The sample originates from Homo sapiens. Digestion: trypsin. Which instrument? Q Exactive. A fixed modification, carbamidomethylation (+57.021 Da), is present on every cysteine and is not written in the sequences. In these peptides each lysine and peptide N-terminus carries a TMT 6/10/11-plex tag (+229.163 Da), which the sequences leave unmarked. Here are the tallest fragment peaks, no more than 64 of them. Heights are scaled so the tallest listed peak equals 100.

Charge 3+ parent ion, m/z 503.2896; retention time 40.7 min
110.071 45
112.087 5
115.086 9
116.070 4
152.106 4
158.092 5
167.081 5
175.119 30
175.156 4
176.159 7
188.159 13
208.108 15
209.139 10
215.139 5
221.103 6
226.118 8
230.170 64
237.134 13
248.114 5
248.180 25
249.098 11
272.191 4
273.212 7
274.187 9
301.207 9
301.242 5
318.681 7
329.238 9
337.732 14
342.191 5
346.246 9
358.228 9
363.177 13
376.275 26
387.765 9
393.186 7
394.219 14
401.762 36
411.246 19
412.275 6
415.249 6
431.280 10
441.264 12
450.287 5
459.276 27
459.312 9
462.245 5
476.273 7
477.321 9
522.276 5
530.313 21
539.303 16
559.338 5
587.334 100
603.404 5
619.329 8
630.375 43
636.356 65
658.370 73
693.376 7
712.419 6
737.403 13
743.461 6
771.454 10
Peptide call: AGTAGALTPQHVR [confident]
Modifications: only the fixed ones
Molecular formula: C62[13C]4H111N20[15N]O19
Calculated monoisotopic mass: 1506.8470 Da
Error: +0.0 ppm
Cleavages seen: 12 of 12
From protein: Transcriptional coactivator YAP1 (YAP1, P46937)
Location: 112-124
Measured neutral mass: 1506.847 Da
Termini: one end was not made by the enzyme
Residues the ladder does not order: none
Fragment annotation: 175.119 = y1; 274.187 = y2; 411.246 = y3; 539.303 = y4; 636.356 = y5; 318.681 = y5^2+; 737.403 = y6; 301.207 = b1; 358.228 = b2; 459.276 = b3; 530.313 = b4; 587.334 = b5; 658.370 = b6; 771.454 = b7; 158.092 = y1-NH3; 394.219 = y3-NH3; 522.276 = y4-NH3; 619.329 = y5-NH3; 441.264 = b3-H2O; 273.212 = a1; 431.280 = a3; 559.338 = a5; 630.375 = a6; 743.461 = a7; 209.139 = internal HV-CO; 215.139 = internal LT; 226.118 = internal PQ; 237.134 = internal HV; 363.177 = internal PQH; 462.245 = internal PQHV; 110.071 = imm H; 112.087 = imm R-NH3; 230.170 = tag ion